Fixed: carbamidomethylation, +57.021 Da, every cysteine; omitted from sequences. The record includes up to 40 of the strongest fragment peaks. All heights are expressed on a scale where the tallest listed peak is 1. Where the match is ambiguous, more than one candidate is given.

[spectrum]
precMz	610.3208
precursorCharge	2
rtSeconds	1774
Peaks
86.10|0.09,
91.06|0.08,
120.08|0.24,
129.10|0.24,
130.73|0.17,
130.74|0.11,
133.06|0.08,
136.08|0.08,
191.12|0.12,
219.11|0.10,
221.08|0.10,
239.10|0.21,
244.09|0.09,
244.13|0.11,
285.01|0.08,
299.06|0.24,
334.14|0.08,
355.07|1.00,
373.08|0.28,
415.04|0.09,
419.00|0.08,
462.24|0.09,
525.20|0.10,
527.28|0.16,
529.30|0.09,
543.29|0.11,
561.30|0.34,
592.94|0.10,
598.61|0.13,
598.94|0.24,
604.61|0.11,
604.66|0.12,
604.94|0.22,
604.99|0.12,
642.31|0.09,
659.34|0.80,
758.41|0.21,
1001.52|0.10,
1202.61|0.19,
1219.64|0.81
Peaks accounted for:
immonium F	120.08
y1	133.06
a2	191.12
b2	219.11
y2-H2O	244.09
b3	334.14
b4	462.24
internal PKTAE	527.28
b5-H2O	543.29
b5	561.30
y6-NH3	642.31
y6	659.34
y7	758.41
y9	1001.52
parent	1219.64
Hits: {"FADKVPKTAEN": 0.99}
Theoretical neutral mass: 1218.6245 Da
Error: +2.1 ppm
Share of listed intensity explained: 44%
Cleavages seen: 5 of 10
Protein match: Peptidyl-prolyl cis-trans isomerase A (PPIA, P62937)
Protein positions: 25-35
Taxon: Homo sapiens
Stretches of unproven order: F1-A2, P6-E10

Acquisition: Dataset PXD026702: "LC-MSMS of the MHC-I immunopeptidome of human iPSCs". Source organism: Homo sapiens. Sample details: strain: Fibro-iPSC; material: cells; treatment: untreated; extract: MHC class I immunoprecipitation (W6/32). The experiment did not involve protease digestion of the sample. Recorded on Q Exactive HF.